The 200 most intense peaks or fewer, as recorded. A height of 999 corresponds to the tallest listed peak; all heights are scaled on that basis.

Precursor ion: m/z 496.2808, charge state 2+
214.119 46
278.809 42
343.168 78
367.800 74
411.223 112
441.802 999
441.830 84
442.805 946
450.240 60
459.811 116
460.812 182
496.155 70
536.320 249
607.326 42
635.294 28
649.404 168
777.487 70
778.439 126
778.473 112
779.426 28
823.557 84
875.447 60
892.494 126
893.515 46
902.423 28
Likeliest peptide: VNELFTLR
Reliability: confident
Other contenders: none
Modified residues: none
Error: -2.8 ppm
Taxon: Fasciola hepatica
Order taken from the database: F5-R8
Fragment matches: 214.119 -> b2 | 343.168 -> b3 | 536.320 -> y4 | 649.404 -> y5 | 778.439 -> y6 | 892.494 -> y7

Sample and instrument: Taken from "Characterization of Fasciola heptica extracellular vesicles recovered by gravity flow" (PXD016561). Taxon: Fasciola hepatica. Experimental condition: material: extracellular vesicles from excretory-secretory products; time: adult stage, 5 h culture; extract: gravity flow dialysis isolation. Proteins were proteolysed with trypsin.